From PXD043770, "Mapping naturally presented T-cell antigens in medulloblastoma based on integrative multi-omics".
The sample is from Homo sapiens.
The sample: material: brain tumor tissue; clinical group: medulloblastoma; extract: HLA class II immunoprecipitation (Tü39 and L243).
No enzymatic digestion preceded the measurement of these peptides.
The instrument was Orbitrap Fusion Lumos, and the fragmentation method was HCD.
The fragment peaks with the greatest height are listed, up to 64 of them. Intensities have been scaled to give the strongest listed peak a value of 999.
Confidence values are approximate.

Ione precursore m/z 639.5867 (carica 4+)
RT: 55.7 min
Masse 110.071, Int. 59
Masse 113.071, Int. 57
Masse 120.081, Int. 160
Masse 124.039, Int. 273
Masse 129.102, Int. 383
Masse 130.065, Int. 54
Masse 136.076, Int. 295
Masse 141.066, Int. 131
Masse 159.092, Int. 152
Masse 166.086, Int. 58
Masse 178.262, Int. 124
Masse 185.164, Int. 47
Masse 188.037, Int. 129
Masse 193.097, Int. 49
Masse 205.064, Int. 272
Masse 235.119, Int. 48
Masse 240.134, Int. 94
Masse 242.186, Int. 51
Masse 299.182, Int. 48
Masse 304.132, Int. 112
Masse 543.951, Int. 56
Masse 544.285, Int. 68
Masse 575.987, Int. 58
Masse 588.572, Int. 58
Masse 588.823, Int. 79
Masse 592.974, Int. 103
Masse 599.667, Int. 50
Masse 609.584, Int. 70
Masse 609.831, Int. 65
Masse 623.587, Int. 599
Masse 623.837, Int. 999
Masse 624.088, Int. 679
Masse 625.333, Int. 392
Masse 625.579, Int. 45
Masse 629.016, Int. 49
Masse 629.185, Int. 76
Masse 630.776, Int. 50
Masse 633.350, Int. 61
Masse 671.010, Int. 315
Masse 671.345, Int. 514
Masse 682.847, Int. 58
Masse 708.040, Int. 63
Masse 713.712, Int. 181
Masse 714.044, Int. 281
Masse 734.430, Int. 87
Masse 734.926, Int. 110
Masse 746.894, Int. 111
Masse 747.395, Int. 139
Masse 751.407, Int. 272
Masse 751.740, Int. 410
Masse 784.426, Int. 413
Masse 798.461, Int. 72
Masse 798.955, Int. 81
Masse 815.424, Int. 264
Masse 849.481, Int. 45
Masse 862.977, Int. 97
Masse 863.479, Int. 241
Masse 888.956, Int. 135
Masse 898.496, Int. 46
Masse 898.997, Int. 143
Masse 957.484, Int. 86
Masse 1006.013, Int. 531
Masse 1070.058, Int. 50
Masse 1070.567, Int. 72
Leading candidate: GM(ox)VLKPHFHKDWQRRVATWF
Match confidence: 0.99
Modifications: oxidation on M2 | Formula: C120H175N35O26S | Monoisotopic mass: 2554.3168 Da | Mass error: +0.3 ppm | Intensity explained: 70% | From protein: Large ribosomal subunit protein eL13 (RPL13, P26373) | Position in protein: 7-26 | Protein's organism: Homo sapiens | Observed mass: 2554.318 Da
Fragment matches: 110.071: Imm-H, 120.081: Imm-F, 141.066: b2-CH4SO, 159.092: Imm-W, 166.086: y1, 205.064: b2, 240.134: b3-CH4SO, 304.132: b3, 543.951: y12^3+, 544.285: y12^3+ iso1, 588.572: y18^4+, 588.823: y18^4+ iso1, 592.974: b14^3+, 623.587: precursor-CH4SO^4+, 623.837: precursor-CH4SO^4+ iso1, 624.088: precursor-CH4SO^4+ iso2, 625.333: y9^2+, 671.010: y15^3+, 671.345: y15^3+ iso1, 682.847: y10^2+, 713.712: y16^3+, 714.044: y16^3+ iso1, 751.407: y17^3+, 751.740: y17^3+ iso1, 784.426: y18^3+, 815.424: y12^2+, 888.956: b14^2+, 957.484: y14^2+, 1006.013: y15^2+, 1070.058: y16^2+, 1070.567: y16^2+ iso1